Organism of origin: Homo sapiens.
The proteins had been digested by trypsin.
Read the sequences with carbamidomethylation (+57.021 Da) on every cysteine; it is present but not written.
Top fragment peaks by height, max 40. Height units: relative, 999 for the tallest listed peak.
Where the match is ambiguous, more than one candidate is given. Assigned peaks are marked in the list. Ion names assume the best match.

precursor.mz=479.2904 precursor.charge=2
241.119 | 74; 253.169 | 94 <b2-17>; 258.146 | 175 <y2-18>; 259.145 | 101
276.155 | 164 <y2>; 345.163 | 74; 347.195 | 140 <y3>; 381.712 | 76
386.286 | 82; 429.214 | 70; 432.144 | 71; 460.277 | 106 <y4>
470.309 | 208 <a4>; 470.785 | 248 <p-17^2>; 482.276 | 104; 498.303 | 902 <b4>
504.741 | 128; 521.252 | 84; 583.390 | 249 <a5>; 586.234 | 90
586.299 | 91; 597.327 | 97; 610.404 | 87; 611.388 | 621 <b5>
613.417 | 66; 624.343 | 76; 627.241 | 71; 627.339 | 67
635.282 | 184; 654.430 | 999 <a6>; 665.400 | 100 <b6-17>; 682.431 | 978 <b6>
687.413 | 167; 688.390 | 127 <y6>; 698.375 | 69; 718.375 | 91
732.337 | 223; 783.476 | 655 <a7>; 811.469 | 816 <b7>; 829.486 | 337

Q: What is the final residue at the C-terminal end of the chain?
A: Lysine, K.

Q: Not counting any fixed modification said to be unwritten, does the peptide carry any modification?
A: No, nothing to report.

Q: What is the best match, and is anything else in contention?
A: LRVELAEK - almost certain, 99%

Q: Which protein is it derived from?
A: Myosin-10 (MYH10, P35580), residues 1274 to 1281.

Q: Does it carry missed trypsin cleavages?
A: No cut occurred after R2, so the count is 1.

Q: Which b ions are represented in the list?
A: b4, b5, b6 and b7.

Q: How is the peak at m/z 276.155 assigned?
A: That's y2 at m/z 276.155, in other words the last 2 residues (EK), charge 1+.